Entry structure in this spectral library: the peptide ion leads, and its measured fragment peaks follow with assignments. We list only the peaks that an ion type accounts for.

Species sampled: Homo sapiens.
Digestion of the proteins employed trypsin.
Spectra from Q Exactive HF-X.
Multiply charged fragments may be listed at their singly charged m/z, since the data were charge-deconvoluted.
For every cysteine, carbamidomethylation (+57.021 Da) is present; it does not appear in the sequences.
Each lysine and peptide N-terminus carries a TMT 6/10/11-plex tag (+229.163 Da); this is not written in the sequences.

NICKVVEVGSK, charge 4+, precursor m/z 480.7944
	102.06 : 8 Imm-E
	133.04 : 7 Imm-C(cam)
	230.17 : 100 whole tag
	344.21 : 26 b1+
	376.28 : 76 y1+
	457.30 : 20 b2+
	463.31 : 24 y2+
	487.80 : 59 b4++
	502.32 : 17 y3-H2O+
	520.33 : 66 y3+
	526.32 : 24 y10+++
	619.40 : 13 y4+
	748.44 : 9 y5+
	1045.66 : 55 a5+
	1073.65 : 83 b5+
	1144.73 : 12 a6+
	1172.72 : 38 b6+
	1301.77 : 36 b7+
P(correct): 99%

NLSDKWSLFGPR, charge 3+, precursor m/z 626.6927
	112.09 : 6 Imm-R-NH3
	120.08 : 19 Imm-F
	158.09 : 6 y1-NH3+
	159.09 : 8 Imm-W
	175.12 : 24 y1+
	230.17 : 100 whole tag
	255.15 : 13 y2-NH3+
	272.17 : 7 y2+
	312.17 : 12 y3-NH3+
	344.21 : 16 b1+
	457.30 : 6 b2+
	659.36 : 16 b4+
	676.38 : 8 y6+
	1016.62 : 6 b5+
	1219.72 : 22 y8+
	1261.73 : 7 a7+
	1271.71 : 6 b7-H2O+
	1289.73 : 21 b7+
	1402.81 : 11 b8+
P(correct): 99%

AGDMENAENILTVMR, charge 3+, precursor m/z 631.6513
	102.06 : 32 Imm-E
	104.05 : 17 Imm-M
	158.09 : 12 y1-NH3+
	175.12 : 33 y1+
	186.09 : 5 internal NA
	200.14 : 12 internal NI-CO
	201.09 : 7 internal AE
	226.08 : 17 internal EN-H2O
	228.13 : 8 internal NI
	230.17 : 18 whole tag
	244.09 : 12 internal EN
	289.13 : 21 y2-NH3+
	301.21 : 6 b1+
	306.16 : 12 y2+
	315.13 : 6 internal ENA
	388.20 : 5 y3-NH3+
	405.23 : 13 y3+
	473.26 : 100 b3+
	506.28 : 40 y4+
	576.30 : 5 a4+
	586.28 : 6 b4-H2O+
	604.30 : 63 b4+
	619.36 : 62 y5+
	705.35 : 15 a5+
	732.44 : 17 y6+
	733.34 : 68 b5+
	819.39 : 6 a6+
	829.46 : 5 y7-NH3+
	846.49 : 29 y7+
	847.38 : 43 b6+
	890.43 : 5 a7+
	918.42 : 26 b7+
	975.53 : 15 y8+
	1047.46 : 9 b8+
	1161.51 : 9 b9+
P(correct): 99%

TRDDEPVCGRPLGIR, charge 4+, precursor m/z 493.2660
	102.06 : 20 Imm-E
	112.09 : 27 Imm-R-NH3
	158.09 : 17 y1-NH3+
	175.12 : 54 y1+
	183.15 : 14 internal PL-CO
	211.15 : 9 internal PL
	230.17 : 94 whole tag
	301.68 : 6 b3++
	423.71 : 19 b5++
	441.28 : 11 y4-NH3+
	464.76 : 7 y8++
	472.24 : 21 b6++
	514.29 : 9 y9++
	555.36 : 38 y5+
	585.32 : 9 b3-NH3+
	601.79 : 7 b8++
	700.35 : 10 b4-NH3+
	717.37 : 100 b4+
	911.49 : 6 y8-NH3+
	1124.63 : 16 y10+
P(correct): 99%